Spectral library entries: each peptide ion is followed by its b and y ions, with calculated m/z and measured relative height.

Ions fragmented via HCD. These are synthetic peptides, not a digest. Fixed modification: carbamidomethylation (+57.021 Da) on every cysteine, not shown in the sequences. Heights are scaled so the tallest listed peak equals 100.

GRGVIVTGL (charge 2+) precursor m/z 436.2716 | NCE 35
  740.441/47 = b_8
  683.420/40 = b_7
  582.372/83 = b_6
  483.304/100 = b_5
  370.220/22 = b_4
  290.171/22 = y_3
  271.151/4 = b_3
  214.130/8 = b_2
  189.123/96 = y_2
  132.102/81 = y_1

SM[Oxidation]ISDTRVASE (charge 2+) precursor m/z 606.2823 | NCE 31
  1064.504/3 = b_10
  977.472/100 = b_9
  906.435/6 = b_8
  864.406/83 = y_8
  807.367/5 = b_7
  777.374/17 = y_7
  662.347/38 = y_6
  562.766/3 = y_10²⁺
  561.299/2 = y_5
  489.240/6 = b_9²⁺
  453.721/4 = b_8²⁺
  435.191/4 = b_4
  404.187/2 = b_7²⁺
  348.159/17 = b_3
  235.075/100 = b_2
  148.060/6 = y_1

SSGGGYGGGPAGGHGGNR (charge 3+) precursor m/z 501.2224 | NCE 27
  993.461/4 = y_12
  936.439/2 = y_11
  879.418/2 = y_10
  822.397/6 = y_9
  725.344/3 = y_8
  707.814/4 = y_17²⁺
  664.298/51 = y_16²⁺
  654.307/11 = y_7
  635.787/20 = y_15²⁺
  607.276/20 = y_14²⁺
  597.285/5 = y_6
  578.766/24 = y_13²⁺
  540.264/4 = y_5
  509.199/3 = b_6
  497.234/100 = y_12²⁺
  468.723/23 = y_11²⁺
  440.213/13 = y_10²⁺
  411.702/14 = y_9²⁺
  403.205/7 = y_4
  346.183/2 = y_3
  346.136/2 = b_5
  327.657/2 = y_7²⁺
  289.114/4 = b_4
  270.635/1 = y_5²⁺
  175.119/1 = y_1
  175.071/13 = b_2

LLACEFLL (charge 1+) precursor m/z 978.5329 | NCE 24
  865.449/2 = y_7
  847.438/94 = b_7
  752.365/9 = y_6
  734.354/100 = b_6
  681.328/11 = y_5
  587.286/20 = b_5
  521.297/2 = y_4
  458.243/9 = b_4
  392.254/1 = y_3
  298.213/2 = b_3
  227.175/1 = b_2

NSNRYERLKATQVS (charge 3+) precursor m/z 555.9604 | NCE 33
  780.916/9 = b_13²⁺
  764.332/2 = b_6
  731.381/100 = b_12²⁺
  675.878/18 = y_11²⁺
  667.352/13 = b_11²⁺
  616.828/8 = b_10²⁺
  581.310/6 = b_9²⁺
  517.262/4 = b_8²⁺
  460.720/4 = b_7²⁺
  205.118/15 = y_2
  202.082/2 = b_2
  106.050/11 = y_1

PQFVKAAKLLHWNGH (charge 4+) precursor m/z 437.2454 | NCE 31
  1075.580/1 = y_9
  876.448/9 = y_7
  763.363/12 = y_6
  760.928/2 = y_13²⁺
  687.394/6 = y_12²⁺
  650.279/28 = y_5
  637.859/20 = y_11²⁺
  617.377/7 = b_11²⁺
  600.350/6 = b_5
  573.812/33 = y_10²⁺
  550.307/13 = y_14³⁺
  538.293/26 = y_9²⁺
  530.968/6 = b_14³⁺
  513.220/44 = y_4
  507.621/20 = y_13³⁺
  502.775/18 = y_8²⁺
  472.255/19 = b_4
  458.598/4 = y_12³⁺
  438.727/9 = y_7²⁺
  435.763/4 = b_8²⁺
  425.575/12 = y_11³⁺
  411.920/6 = b_11³⁺
  382.877/13 = y_10³⁺
  382.185/9 = y_6²⁺
  373.187/49 = b_3
  371.716/2 = b_7²⁺
  359.198/4 = y_9³⁺
  336.197/8 = b_6²⁺
  327.141/23 = y_3
  325.643/28 = y_5²⁺
  257.114/2 = y_4²⁺
  226.119/60 = b_2
  213.098/21 = y_2
  156.077/100 = y_1

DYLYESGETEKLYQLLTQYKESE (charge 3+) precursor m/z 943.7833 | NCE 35
  1401.690/1 = y_11
  1276.126/1 = y_21²⁺
  1238.626/2 = y_10
  1219.584/6 = y_20²⁺
  1138.052/4 = y_19²⁺
  1110.568/5 = y_9
  1073.531/6 = y_18²⁺
  1030.015/2 = y_17²⁺
  997.484/9 = y_8
  884.400/20 = y_7
  783.352/7 = y_6
  684.288/2 = b_5
  655.293/20 = y_5
  555.245/6 = b_4
  492.230/30 = y_4
  392.182/46 = b_3
  364.135/1 = y_3
  279.098/100 = b_2
  235.092/7 = y_2
  148.060/10 = y_1

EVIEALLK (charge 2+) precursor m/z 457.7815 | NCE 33
  785.513/3 = y_7
  686.445/70 = y_6
  573.361/100 = y_5
  444.318/58 = y_4
  373.281/22 = y_3
  343.726/6 = y_6²⁺
  342.202/3 = b_3
  260.197/44 = y_2
  229.118/28 = b_2
  147.113/38 = y_1

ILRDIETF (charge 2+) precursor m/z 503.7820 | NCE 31
  893.473/7 = y_7
  841.478/29 = b_7
  780.389/9 = y_6
  740.430/100 = b_6
  611.388/16 = b_5
  498.303/20 = b_4
  421.243/3 = b_7²⁺
  383.277/4 = b_3
  267.134/33 = y_2
  249.655/2 = b_4²⁺
  227.175/2 = b_2
  166.086/69 = y_1

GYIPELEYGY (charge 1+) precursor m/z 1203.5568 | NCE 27
  1022.483/7 = b_9
  983.472/9 = y_8
  965.461/14 = b_8
  870.388/100 = y_7
  802.398/20 = b_7
  673.356/12 = b_6
  644.293/7 = y_5
  560.271/13 = b_5
  531.209/3 = y_4
  431.229/2 = b_4
  402.166/10 = y_3
  334.176/6 = b_3
  239.103/3 = y_2
  221.092/4 = b_2
  182.081/2 = y_1

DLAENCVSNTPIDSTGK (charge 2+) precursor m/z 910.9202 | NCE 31
  1592.722/2 = y_15
  1521.685/5 = y_14
  1392.642/19 = y_13
  1278.599/17 = y_12
  1118.569/32 = y_11
  1104.463/3 = b_10
  1019.500/86 = y_10
  932.468/18 = y_9
  818.425/28 = y_8
  802.340/4 = b_7
  717.378/100 = y_7
  703.272/13 = b_6
  620.325/4 = y_6
  543.241/9 = b_5
  507.241/35 = y_5
  429.198/9 = b_4
  392.214/29 = y_4
  305.182/14 = y_3
  300.155/29 = b_3
  229.118/52 = b_2
  204.134/14 = y_2
  147.113/4 = y_1

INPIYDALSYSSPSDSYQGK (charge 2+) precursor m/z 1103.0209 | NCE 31
  1489.681/10 = y_14
  1418.643/23 = y_13
  1305.559/81 = y_12
  1218.527/56 = y_11
  1055.464/79 = y_10
  968.432/77 = y_9
  900.483/23 = b_8
  881.400/100 = y_8
  787.398/30 = b_7
  601.334/7 = b_5
  582.288/32 = y_5
  438.271/23 = b_4
  332.193/20 = y_3
  325.187/52 = b_3
  228.134/65 = b_2
  204.134/27 = y_2
  147.113/5 = y_1